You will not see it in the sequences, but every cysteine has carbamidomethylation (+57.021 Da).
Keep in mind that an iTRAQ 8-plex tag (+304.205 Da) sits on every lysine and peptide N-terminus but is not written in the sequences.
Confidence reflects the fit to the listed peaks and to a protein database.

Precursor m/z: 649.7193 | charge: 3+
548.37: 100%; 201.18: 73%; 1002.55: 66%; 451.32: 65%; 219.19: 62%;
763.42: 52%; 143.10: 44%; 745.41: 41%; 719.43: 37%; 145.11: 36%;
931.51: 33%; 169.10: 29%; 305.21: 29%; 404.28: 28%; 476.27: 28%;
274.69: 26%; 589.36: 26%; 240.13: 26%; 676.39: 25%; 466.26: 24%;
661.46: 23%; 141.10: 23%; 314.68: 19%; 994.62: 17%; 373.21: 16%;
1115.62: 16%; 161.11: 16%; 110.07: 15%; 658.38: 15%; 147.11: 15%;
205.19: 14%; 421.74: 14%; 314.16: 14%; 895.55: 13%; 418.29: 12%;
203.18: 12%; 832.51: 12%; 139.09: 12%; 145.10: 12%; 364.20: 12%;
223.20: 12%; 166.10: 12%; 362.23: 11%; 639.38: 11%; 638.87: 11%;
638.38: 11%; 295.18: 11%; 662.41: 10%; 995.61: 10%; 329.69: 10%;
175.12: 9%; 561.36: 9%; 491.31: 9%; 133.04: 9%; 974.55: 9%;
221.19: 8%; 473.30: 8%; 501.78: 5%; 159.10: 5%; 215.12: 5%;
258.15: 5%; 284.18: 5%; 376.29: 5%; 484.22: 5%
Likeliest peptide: GNLSSPAAIIGNPK
Assignment confidence: 99%
Molecular formula: C72[13C]14H147N23[15N]2O25 | Theoretical neutral mass: 1946.1410 Da | Mass error: -2.5 ppm | Cleavages seen: 12 of 13 | Organism: Ctenopharyngodon idella
Assignments: 141.10: internal-PA-CO, 169.10: internal-PA, 240.13: internal-PAA, 274.69: y2(2+), 305.21: intact tag, 362.23: b1, 451.32: y1, 473.30: y6(2+), 476.27: b2, 548.37: y2, 561.36: a3, 589.36: b3, 658.38: b4-H2O, 662.41: y3, 676.39: b4, 719.43: y4, 745.41: b5-H2O, 763.42: b5, 832.51: y5, 931.51: b7, 974.55: a8, 1002.55: b8, 1115.62: b9

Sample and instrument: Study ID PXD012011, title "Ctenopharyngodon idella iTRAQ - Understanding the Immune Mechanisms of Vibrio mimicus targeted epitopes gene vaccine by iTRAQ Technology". Sampled organism(s): Ctenopharyngodon idella. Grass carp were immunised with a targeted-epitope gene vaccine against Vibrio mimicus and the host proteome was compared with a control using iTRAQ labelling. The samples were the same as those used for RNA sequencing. The proteins were cleaved with trypsin. MS/MS acquired on Q Exactive.